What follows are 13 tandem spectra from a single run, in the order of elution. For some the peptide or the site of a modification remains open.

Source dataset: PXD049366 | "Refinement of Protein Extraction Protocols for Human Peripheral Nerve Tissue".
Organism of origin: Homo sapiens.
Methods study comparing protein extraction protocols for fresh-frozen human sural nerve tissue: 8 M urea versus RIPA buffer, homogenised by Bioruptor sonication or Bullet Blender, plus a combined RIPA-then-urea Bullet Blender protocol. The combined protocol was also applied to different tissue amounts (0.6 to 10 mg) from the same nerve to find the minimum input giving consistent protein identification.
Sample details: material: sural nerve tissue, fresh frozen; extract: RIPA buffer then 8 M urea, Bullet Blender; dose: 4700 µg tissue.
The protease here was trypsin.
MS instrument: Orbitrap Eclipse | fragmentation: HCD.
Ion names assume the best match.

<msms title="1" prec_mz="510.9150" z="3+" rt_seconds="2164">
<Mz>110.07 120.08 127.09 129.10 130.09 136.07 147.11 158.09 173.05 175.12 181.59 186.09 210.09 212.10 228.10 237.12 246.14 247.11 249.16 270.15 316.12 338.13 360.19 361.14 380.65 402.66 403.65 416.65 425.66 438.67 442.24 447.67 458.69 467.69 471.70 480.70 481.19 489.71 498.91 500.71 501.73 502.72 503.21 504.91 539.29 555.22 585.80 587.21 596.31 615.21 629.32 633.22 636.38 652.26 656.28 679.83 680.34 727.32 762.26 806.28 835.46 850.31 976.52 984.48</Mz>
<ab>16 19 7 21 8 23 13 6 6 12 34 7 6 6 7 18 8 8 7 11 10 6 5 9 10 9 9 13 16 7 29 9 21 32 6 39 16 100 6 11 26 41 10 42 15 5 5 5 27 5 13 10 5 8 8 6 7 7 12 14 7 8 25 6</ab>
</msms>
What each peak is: 175.12 y1, 442.24 y4, 539.29 y5, 270.15 y5++, 596.31 y6, 976.52 y10, 585.80 y12++, 629.32 y13++, 679.83 y14++, 173.05 b2, 361.14 b4, 158.09 y1-NH3, 504.91 p-H2O+++, 110.07 imm(H)
Top candidate: DGTSGHP(ox)GPIGPP(ox)GPR
Match confidence: 65%
Lower-ranked matches: DGTSGHPGP(ox)IGPP(ox)GPR 5%; anything else 30%
Precursor neutral mass: 1529.723 Da

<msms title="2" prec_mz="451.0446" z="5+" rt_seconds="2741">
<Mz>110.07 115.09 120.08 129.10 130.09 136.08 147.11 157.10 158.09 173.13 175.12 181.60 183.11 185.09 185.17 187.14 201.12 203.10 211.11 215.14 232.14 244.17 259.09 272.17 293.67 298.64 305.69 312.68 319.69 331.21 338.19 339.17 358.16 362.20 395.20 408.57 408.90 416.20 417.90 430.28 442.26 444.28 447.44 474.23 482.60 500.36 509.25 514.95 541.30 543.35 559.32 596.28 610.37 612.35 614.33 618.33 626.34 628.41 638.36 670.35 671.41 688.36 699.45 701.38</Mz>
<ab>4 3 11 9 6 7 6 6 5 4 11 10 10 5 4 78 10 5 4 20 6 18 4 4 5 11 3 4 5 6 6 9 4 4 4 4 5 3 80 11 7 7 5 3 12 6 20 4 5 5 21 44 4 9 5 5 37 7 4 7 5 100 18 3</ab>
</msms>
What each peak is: 175.12 y1, 338.19 y2, 395.20 y3, 509.25 y5, 596.28 y6, 298.64 y6++, 614.33 b5, 626.34 b11++, 417.90 b11+++, 482.60 b13+++, 514.95 b14+++, 158.09 y1-NH3, 447.44 p-H2O^5, 638.36 int. P(ox)SLRPA, 136.08 imm(Y)
Top candidate: KREEAP(ox)SLRPAPPPISGGGYR
Match confidence: 20%
Lower-ranked matches: KREEAPSLRP(ox)APPPISGGGYR 20%; anything else 60%
Precursor neutral mass: 2250.187 Da

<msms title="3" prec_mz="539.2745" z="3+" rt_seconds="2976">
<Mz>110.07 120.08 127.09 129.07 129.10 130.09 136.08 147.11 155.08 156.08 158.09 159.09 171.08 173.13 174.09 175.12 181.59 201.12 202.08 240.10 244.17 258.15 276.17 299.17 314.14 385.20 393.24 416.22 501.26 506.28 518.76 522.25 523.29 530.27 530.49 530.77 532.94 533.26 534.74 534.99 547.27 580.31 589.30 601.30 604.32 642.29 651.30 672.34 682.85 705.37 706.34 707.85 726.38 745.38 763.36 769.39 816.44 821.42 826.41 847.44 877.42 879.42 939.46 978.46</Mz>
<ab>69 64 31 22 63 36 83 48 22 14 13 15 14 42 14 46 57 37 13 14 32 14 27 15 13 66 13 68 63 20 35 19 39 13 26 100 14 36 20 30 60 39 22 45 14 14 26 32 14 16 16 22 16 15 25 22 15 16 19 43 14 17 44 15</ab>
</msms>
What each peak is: 147.11 y1, 416.22 y4, 601.30 y6, 672.34 y7, 769.39 y8, 385.20 y8++, 826.41 y9, 939.46 y10, 518.76 y11++, 547.27 y12++, 155.08 b2, 523.29 b6, 580.31 b7, 847.44 b10, 129.10 y1-H2O, 130.09 y1-NH3, 127.09 a2
Top candidate: GPTGPIGPP(ox)GPAGQPGDK
Match confidence: 75%
Lower-ranked matches: anything else 25%
Precursor neutral mass: 1614.802 Da

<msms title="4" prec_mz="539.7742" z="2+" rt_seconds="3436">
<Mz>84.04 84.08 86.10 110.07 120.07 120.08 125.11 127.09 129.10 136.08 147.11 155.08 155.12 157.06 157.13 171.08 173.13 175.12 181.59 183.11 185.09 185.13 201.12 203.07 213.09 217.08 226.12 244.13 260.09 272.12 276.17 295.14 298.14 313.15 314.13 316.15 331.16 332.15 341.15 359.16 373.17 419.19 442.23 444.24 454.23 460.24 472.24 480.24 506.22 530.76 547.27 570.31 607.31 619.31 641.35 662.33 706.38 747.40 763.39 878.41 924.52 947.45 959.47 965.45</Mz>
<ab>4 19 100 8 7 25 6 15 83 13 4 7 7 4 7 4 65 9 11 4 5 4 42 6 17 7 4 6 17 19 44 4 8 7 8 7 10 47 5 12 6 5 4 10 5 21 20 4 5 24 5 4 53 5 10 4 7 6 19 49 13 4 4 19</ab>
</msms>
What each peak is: 120.07 y1, 332.15 y3, 460.24 y4, 607.31 y5, 706.38 y6, 965.45 y9, 201.12 b2, 316.15 b3, 373.17 b4, 472.24 b5, 619.31 b6, 747.40 b7, 480.24 b9++, 217.08 y2-H2O, 314.13 y3-H2O, 442.23 y4-H2O, 947.45 y9-H2O, 183.11 b2-H2O, 298.14 b3-H2O, 454.23 b5-H2O, 173.13 a2, 444.24 a5, 530.76 p-H2O++, 185.09 int. PD-CO, 203.07 int. SD, 213.09 int. PD, 260.09 int. SDG, 272.12 int. DGV, 276.17 int. FK, 359.16 int. SDGV, 419.19 int. DGVF, 84.08 imm(K-NH3), 86.10 imm(L/I), 120.08 imm(F)
Top candidate: LSDGVFKPDT
Match confidence: 99%
Intensity explained: 66%
Precursor neutral mass: 1077.534 Da
Specificity: one end was not made by the enzyme

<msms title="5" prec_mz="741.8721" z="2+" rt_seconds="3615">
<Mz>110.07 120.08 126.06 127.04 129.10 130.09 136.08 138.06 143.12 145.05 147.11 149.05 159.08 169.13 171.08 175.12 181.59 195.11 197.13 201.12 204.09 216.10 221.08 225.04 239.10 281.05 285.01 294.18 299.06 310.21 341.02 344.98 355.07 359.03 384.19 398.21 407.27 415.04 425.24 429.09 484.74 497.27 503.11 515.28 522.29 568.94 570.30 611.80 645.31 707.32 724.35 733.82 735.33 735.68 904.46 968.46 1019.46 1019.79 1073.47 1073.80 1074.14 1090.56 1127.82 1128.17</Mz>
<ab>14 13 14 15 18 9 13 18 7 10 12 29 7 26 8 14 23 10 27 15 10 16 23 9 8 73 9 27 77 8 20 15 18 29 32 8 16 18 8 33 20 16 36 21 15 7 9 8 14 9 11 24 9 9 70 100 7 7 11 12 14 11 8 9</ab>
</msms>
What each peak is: 175.12 y1, 570.30 y6, 968.46 y10, 484.74 y10++, 159.08 b2, 216.10 b3, 515.28 b6, 398.21 b5-H2O, 497.27 b6-H2O
Top candidate: TGGISVP(ox)GPMGPSGPR
Match confidence: 55%
Lower-ranked matches: TGGISVPGPM(ox)GPSGPR 15%; anything else 30%
Precursor neutral mass: 1481.730 Da

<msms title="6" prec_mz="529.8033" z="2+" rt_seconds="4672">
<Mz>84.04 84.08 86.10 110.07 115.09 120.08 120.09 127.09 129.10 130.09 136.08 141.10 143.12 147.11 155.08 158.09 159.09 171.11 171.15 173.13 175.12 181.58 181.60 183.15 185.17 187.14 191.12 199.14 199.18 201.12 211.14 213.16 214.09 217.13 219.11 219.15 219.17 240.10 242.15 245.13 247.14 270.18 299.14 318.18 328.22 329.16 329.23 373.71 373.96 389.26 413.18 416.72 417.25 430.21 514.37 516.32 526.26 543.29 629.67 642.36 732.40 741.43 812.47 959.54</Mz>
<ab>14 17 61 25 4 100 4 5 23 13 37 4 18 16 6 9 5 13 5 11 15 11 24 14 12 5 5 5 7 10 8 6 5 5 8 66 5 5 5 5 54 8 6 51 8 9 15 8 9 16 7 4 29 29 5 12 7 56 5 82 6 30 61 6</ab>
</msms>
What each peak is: 175.12 y1, 329.16 y3, 430.21 y4, 543.29 y5, 642.36 y6, 741.43 y7, 812.47 y8, 959.54 y9, 247.14 b2, 318.18 b3, 417.25 b4, 516.32 b5, 158.09 y1-NH3, 413.18 y4-NH3, 526.26 y5-NH3, 219.15 a2, 389.26 a4, 143.12 int. AV-CO, 171.11 int. AV, 171.15 int. VV-CO, 185.17 int. VI-CO, 191.12 int. FA-CO, 199.14 int. VV, 213.16 int. VI, 219.11 int. FA, 270.18 int. AVV, 86.10 imm(L/I), 120.08 imm(F)
Top candidate: VFAVVITD(-h2o)GR
Match confidence: 80%
Lower-ranked matches: VFAVVIT(-h2o)DGR 5%
Precursor neutral mass: 1057.592 Da

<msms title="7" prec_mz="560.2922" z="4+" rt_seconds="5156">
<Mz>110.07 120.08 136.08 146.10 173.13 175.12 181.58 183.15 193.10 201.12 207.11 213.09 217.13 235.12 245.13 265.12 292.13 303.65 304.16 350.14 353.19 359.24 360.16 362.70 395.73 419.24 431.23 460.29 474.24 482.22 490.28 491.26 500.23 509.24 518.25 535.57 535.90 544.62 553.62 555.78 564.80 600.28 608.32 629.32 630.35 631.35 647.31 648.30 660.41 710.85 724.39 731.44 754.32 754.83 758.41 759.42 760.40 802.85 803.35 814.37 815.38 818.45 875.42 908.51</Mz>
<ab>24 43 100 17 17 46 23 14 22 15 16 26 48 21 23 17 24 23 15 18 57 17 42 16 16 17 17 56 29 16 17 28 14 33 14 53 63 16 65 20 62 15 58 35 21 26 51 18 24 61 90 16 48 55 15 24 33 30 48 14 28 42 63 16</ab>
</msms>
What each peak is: 175.12 y1, 419.24 y3, 490.28 y4, 724.39 y6, 362.70 y6++, 908.51 y8, 564.80 y10++, 629.32 y11++, 710.85 y12++, 474.24 y12+++, 509.24 b5, 608.32 b6, 353.19 b7++, 818.45 b8, 491.26 b9++, 555.78 b10++, 292.13 int. GYA, 350.14 int. YEG, 110.07 imm(H), 136.08 imm(Y)
Top candidate: GVTHNVPIYEGYALPHAIMR
Match confidence: 99%
Intensity explained: 39%
Precursor neutral mass: 2237.140 Da
Specificity: one end was not made by the enzyme

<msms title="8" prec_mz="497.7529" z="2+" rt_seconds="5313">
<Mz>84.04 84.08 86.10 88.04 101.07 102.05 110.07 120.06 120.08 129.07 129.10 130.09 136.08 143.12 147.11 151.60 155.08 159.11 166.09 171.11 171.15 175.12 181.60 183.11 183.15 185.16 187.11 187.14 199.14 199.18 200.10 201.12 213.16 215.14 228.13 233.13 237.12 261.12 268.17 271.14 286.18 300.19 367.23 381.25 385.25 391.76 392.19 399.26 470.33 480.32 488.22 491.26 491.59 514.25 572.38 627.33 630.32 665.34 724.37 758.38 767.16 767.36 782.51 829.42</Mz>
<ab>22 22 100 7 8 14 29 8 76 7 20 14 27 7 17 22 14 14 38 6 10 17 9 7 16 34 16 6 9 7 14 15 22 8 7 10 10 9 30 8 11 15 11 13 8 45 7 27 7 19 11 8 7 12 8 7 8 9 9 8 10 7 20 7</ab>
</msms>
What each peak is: 166.09 y1, 237.12 y2, 724.37 y6, 129.07 b2, 200.10 b3, 271.14 b4, 630.32 b7, 758.38 b8, 829.42 b9, 101.07 a2, 84.04 imm(Q-NH3), 120.08 imm(F), 136.08 imm(Y)
Top candidate: AGAAPYVQAF
Match confidence: 80%
Lower-ranked matches: anything else 20%
Precursor neutral mass: 993.491 Da

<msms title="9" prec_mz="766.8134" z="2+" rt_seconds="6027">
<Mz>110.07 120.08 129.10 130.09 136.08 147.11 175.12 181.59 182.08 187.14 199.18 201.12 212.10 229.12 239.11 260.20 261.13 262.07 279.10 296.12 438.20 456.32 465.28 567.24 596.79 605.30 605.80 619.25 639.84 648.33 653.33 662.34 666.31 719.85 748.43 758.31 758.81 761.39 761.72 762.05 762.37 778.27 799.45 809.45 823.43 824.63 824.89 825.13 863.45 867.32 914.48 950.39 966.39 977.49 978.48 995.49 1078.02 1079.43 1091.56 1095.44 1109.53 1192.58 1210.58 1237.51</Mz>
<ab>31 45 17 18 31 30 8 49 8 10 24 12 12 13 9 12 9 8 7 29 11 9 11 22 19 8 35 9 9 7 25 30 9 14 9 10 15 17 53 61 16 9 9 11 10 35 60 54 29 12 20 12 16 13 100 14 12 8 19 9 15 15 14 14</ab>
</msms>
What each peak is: 182.08 y1, 296.12 y2, 438.20 y4, 567.24 y5, 666.31 y6, 867.32 b7, 966.39 b8, 1095.44 b9, 1237.51 b11, 279.10 y2-NH3, 778.27 b6-H2O, 758.31 p-NH3++, 120.08 imm(F), 136.08 imm(Y), 758.81 p-NH3++ M+1
Top candidate: EM(ox)EENFAVEAANY
Match confidence: 70%
Lower-ranked matches: anything else 30%
Precursor neutral mass: 1531.612 Da

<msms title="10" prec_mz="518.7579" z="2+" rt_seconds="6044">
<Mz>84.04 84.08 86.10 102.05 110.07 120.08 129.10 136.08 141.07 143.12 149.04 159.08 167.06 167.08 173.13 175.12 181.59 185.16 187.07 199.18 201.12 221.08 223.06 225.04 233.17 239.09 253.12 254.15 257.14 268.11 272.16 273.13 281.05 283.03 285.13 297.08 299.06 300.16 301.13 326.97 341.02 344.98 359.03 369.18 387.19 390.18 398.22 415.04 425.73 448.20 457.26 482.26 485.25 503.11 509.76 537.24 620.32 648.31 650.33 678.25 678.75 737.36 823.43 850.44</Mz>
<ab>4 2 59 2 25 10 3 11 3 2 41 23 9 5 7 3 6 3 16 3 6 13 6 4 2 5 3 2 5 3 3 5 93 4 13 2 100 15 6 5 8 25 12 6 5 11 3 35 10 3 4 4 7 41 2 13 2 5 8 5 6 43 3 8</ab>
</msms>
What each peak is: 253.12 y2, 390.18 y3, 537.24 y4, 650.33 y5, 737.36 y6, 850.44 y7, 425.73 y7++, 187.07 b2, 300.16 b3, 387.19 b4, 369.18 b4-H2O, 482.26 b5-H2O, 159.08 a2, 272.16 a3, 509.76 p-H2O++, 398.22 int. IFH, 448.20 int. FHY, 485.25 int. SIFH, 86.10 imm(L/I), 110.07 imm(H), 120.08 imm(F), 136.08 imm(Y)
Top candidate: DAISIFHYA
Match confidence: 99%
Intensity explained: 36%
Precursor neutral mass: 1035.501 Da
Specificity: one end was not made by the enzyme

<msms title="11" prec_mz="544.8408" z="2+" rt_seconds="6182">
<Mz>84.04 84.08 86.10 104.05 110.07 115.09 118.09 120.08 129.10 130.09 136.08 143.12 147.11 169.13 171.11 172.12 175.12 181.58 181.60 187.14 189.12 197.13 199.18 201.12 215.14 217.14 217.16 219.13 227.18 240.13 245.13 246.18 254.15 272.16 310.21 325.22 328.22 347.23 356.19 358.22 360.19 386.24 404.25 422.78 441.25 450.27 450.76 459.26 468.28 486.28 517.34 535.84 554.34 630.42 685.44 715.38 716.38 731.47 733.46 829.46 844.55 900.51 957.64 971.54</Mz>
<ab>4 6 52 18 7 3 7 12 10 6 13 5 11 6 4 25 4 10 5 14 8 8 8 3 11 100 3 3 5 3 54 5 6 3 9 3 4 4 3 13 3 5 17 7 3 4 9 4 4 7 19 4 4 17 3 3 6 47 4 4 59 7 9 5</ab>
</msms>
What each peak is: 147.11 y1, 246.18 y2, 347.23 y3, 404.25 y4, 517.34 y5, 630.42 y6, 731.47 y7, 844.55 y8, 422.78 y8++, 957.64 y9, 245.13 b2, 358.22 b3, 459.26 b4, 685.44 b6, 129.10 y1-H2O, 130.09 y1-NH3, 386.24 y4-H2O, 441.25 b4-H2O, 554.34 b5-H2O, 217.14 a2, 535.84 p-H2O++, 143.12 int. LG-CO, 171.11 int. LG, 187.14 int. IT-CO, 197.13 int. IT-H2O, 199.18 int. LI-CO, 201.12 int. TV, 215.14 int. IT, 227.18 int. LI, 254.15 int. LGT-H2O, 272.16 int. LGT, 310.21 int. LIT-H2O, 328.22 int. LIT, 84.08 imm(K-NH3), 86.10 imm(L/I), 104.05 imm(M)
Top candidate: MLITILGTVK
Match confidence: 99%
Intensity explained: 76%
Precursor neutral mass: 1087.667 Da

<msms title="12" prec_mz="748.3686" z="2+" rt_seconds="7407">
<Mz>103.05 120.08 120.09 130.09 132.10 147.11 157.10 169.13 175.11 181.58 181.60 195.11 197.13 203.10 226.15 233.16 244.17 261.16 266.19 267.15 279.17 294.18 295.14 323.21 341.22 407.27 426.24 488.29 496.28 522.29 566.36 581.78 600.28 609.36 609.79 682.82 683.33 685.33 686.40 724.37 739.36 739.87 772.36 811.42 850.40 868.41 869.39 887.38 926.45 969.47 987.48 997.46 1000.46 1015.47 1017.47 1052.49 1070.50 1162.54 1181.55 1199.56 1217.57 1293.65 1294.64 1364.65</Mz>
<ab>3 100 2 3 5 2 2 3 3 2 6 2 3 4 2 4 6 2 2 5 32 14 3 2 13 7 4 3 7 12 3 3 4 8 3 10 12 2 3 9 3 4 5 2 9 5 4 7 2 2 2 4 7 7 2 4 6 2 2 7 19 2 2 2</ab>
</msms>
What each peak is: 132.10 y1, 279.17 y2, 426.24 y3, 685.33 y6, 772.36 y7, 887.38 y8, 1000.46 y9, 1293.65 y12, 203.10 b2, 496.28 b5, 609.36 b6, 811.42 b8, 926.45 b9, 1070.50 b11, 1217.57 b12, 1364.65 b13, 261.16 y2-H2O, 1052.49 b11-H2O, 1199.56 b12-H2O, 175.11 a2, 739.36 p-H2O++, 739.87 p-NH3++, 169.13 int. PV-CO, 195.11 int. PP, 197.13 int. PV, 267.15 int. FF-CO, 294.18 int. PPV, 295.14 int. FF, 407.27 int. PPVL, 522.29 int. PPVLD, 120.08 imm(F), 1294.64 y12 M+1
Top candidate: TTPPVLDSDGSFFL
Match confidence: 99%
Intensity explained: 68%
Precursor neutral mass: 1494.723 Da
Specificity: one end was not made by the enzyme

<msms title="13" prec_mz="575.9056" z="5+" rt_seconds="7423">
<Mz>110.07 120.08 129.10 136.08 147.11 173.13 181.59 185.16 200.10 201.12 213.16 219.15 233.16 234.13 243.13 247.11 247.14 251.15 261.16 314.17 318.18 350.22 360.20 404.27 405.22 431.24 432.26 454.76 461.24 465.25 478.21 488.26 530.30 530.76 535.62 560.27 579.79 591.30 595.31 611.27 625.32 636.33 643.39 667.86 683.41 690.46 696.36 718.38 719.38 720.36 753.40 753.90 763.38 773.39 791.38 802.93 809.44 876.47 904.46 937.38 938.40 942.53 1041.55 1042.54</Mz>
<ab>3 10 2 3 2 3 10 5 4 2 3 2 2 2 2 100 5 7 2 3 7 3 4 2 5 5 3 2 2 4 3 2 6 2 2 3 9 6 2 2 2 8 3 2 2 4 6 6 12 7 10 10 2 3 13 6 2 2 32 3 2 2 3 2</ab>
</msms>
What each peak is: 147.11 y1, 488.26 y4, 625.32 y5, 696.36 y6, 809.44 y7, 405.22 y7++, 454.76 y8++, 579.79 y10++, 636.33 y11++, 251.15 b2, 350.22 b3, 465.25 b4, 667.86 b11++, 753.40 b13++, 802.93 b14++, 535.62 b14+++, 129.10 y1-H2O, 110.07 imm(H), 120.08 imm(F), 753.90 b13++ M+1
Top candidate: LHVDPENFRLLGNVLVC(triox)VLAHHFGK
Match confidence: 85%
Lower-ranked matches: anything else 15%
Intensity explained: 25%
Precursor neutral mass: 2874.492 Da